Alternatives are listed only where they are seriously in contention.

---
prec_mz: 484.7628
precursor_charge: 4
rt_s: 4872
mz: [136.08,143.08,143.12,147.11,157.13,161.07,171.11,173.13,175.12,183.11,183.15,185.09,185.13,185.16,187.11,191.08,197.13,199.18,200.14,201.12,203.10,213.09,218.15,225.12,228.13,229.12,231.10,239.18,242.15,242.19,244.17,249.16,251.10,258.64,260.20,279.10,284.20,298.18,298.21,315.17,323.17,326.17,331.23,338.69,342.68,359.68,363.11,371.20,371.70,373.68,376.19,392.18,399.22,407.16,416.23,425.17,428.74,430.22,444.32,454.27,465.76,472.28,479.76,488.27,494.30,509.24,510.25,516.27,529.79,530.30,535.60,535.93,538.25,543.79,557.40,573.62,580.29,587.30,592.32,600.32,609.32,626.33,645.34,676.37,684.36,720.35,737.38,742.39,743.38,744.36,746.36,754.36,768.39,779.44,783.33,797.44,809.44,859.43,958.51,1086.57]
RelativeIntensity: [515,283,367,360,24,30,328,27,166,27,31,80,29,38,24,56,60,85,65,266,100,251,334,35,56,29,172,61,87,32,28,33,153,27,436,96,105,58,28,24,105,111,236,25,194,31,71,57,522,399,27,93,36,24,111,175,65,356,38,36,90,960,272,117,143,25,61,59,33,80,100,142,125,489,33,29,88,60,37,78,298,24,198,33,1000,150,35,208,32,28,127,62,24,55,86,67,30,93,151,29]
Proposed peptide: TEIH[+57.0215]AHLVQLQDYLAK (low); or TEIHAH[+57.0215]LVQLQDYLAK (very low)
The peaks do not settle the modification site.
Measured neutral mass: 1935.022 Da
What each peak is for the leading candidate: [(136.08, "Y immonium"), (147.11, "y1"), (200.14, "y2-H2O"), (201.12, "y2-NH3"), (203.10, "a2"), (213.09, "b2-H2O"), (218.15, "y2"), (231.10, "b2"), (326.17, "b3-H2O"), (331.23, "y3"), (373.68, "b6++"), (392.18, "int(DYL)"), (407.16, "int(QDY)"), (430.22, "b7++"), (479.76, "b8++"), (494.30, "y4"), (516.27, "int(IH[+57.0215]AH)"), (530.30, "y9-H2O++"), (535.93, "b13+++"), (538.25, "b4"), (543.79, "b9++"), (600.32, "b10++"), (609.32, "y5"), (720.35, "y6-NH3"), (737.38, "y6"), (746.36, "b6"), (859.43, "b7"), (958.51, "b8"), (1086.57, "b9")]

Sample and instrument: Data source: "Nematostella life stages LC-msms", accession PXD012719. Origin (species): Nematostella vectensis. Digestion: trypsin. The instrument in this experiment was Q Exactive; ions were fragmented by HCD.